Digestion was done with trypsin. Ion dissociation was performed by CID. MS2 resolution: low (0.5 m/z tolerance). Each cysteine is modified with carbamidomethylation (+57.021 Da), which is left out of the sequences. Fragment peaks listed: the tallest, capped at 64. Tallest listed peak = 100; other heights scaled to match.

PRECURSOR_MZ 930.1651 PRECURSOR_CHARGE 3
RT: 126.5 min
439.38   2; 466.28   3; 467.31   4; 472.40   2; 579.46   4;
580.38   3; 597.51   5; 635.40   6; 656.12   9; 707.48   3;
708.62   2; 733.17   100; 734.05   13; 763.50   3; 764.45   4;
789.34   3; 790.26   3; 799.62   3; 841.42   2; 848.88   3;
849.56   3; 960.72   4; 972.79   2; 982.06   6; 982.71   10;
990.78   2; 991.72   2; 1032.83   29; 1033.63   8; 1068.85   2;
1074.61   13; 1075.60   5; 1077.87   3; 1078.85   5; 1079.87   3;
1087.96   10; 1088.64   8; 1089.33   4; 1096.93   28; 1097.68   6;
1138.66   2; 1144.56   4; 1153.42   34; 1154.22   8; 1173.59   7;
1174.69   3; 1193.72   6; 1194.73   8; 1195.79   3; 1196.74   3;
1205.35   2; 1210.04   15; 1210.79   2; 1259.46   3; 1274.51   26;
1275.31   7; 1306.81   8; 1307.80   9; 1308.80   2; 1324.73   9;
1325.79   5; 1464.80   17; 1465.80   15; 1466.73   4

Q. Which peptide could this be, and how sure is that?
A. QIEILQTSLQGIPGHVYFEYSIPR
Conf.: very strong

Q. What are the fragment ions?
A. 466.28 -> b(4)-H2O; 467.31 -> b(4)-NH3; 472.40 -> y(4); 579.46 -> b(5)-H2O; 597.51 -> b(5); 635.40 -> y(5); 656.12 -> y(10)²⁺; 707.48 -> b(6)-H2O; 733.17 -> y(12)²⁺; 764.45 -> y(6); 789.34 -> y(13)²⁺; 982.06 -> y(17)²⁺; 1032.83 -> y(18)²⁺; 1074.61 -> y(8); 1075.60 -> y(8)+i; 1096.93 -> y(19)²⁺; 1153.42 -> y(20)²⁺; 1173.59 -> y(9); 1174.69 -> y(9)+i; 1210.04 -> y(21)²⁺; 1274.51 -> y(22)²⁺; 1306.81 -> b(12)-H2O; 1307.80 -> b(23)²⁺; 1324.73 -> b(12); 1325.79 -> b(12)+i; 1464.80 -> y(12); 1465.80 -> y(12)+i

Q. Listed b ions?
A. b5, b12 and b23.

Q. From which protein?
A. Schlafen group 3-like DNA/RNA helicase domain-containing protein (Bd2676, Q6MJU2, Bdellovibrio bacteriovorus), residues 44 to 67.

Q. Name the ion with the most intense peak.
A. m/z 733.17: y(12)²⁺, the last 12 residues (PGHVYFEYSIPR), charge 2+.